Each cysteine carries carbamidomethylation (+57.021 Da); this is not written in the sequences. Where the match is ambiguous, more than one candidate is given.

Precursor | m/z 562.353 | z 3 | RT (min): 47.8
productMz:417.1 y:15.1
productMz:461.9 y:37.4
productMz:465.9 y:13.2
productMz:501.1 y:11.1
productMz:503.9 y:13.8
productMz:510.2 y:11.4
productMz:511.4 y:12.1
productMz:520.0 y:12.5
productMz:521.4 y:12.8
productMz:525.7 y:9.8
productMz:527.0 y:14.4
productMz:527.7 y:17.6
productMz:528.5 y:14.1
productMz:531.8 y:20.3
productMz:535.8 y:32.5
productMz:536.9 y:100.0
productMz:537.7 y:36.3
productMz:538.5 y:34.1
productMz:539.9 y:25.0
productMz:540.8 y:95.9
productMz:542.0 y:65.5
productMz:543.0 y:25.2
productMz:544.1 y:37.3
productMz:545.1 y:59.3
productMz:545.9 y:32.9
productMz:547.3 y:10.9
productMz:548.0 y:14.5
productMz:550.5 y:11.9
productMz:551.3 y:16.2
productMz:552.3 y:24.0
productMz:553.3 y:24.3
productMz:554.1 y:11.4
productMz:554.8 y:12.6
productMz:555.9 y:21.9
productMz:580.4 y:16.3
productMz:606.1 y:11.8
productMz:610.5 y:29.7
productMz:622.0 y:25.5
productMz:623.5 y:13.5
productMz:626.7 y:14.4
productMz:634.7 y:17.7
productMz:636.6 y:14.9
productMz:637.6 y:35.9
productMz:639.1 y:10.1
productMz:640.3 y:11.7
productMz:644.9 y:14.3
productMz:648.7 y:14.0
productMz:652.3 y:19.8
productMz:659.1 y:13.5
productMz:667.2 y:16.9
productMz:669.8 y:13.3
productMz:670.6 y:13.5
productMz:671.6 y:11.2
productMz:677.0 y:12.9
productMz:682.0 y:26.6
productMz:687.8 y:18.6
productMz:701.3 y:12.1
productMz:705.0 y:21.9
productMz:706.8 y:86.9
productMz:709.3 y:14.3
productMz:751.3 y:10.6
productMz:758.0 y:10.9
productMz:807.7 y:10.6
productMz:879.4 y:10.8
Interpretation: no peptide assigned

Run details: Digestion protease: trypsin. Tandem mass spectra were obtained by CID. Fragments were measured at unit resolution, so match them within 0.5 m/z.